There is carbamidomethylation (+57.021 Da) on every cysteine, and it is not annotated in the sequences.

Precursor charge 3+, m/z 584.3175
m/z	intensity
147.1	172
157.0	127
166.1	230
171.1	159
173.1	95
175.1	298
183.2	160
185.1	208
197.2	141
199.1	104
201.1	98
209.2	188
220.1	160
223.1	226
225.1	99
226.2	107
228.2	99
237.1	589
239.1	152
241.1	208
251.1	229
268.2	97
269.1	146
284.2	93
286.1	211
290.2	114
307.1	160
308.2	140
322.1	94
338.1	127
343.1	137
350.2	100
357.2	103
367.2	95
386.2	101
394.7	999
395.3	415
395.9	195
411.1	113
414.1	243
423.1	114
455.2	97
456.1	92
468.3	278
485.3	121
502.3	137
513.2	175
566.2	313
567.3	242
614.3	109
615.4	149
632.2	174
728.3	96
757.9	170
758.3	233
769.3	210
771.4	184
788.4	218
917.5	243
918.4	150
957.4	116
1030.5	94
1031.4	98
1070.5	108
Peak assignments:
- y1, 175.1
- a2, 209.2
- b2, 237.1
- b3, 338.1
- y6^2+, 394.7
- y9^2+, 566.2
- y10^2+, 615.4
- y13^2+, 757.9
- y6-NH3, 771.4
- y6, 788.4
- y8, 1031.4
Best match: VHTAIVVQDPTMQRR
Conf.: 0.99
Modified residues: none
Chemical formula: C74H127N25O22S
Error: -0.1 ppm
Cleavages seen: 7 of 14
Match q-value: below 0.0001
From protein: Protein YdcF (ydcF, P34209)
Species: Escherichia coli
Neutral mass: 1749.931 Da

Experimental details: Sample: Escherichia coli. Digestion: trypsin. Analysis was carried out on Orbitrap Fusion Lumos. MS2 resolution: low (0.5 m/z tolerance).